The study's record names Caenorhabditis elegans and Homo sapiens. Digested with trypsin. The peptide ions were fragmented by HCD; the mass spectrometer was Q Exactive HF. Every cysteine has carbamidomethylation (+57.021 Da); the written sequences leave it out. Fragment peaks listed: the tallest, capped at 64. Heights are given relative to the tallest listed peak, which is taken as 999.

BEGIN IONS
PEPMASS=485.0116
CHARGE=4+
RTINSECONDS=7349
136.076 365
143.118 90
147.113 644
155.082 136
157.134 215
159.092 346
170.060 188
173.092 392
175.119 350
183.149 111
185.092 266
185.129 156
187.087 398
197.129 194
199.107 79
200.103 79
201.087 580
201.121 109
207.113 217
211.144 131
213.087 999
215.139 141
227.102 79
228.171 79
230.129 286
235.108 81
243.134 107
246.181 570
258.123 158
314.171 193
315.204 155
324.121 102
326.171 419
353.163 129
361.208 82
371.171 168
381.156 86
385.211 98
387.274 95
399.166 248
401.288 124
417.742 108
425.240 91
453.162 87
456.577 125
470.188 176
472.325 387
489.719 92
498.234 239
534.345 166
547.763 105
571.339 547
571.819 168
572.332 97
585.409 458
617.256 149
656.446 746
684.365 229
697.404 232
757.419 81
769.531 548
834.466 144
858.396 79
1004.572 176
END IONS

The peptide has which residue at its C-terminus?
Arginine, symbol R.

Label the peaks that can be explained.
175.119: y1 +R
387.274: y3 +IV
534.345: y4 +F
697.404: y5 +Y
834.466: y6 +H
417.742: y6 2+
1004.572: y8 +GI
684.365: y11 2+ +PEH
456.577: y11 3+
258.123: b2 +AW
230.129: a2
136.076: Imm-Y
159.092: Imm-W

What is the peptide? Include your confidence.
AWQALPEHGIHYFIVR (0.99)

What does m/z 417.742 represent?
mz=417.742; ion=y6 2+; description=the last 6 residues (HYFIVR), charge 2+

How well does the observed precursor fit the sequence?
Error +3.4 ppm vs. calculated m/z 485.0100.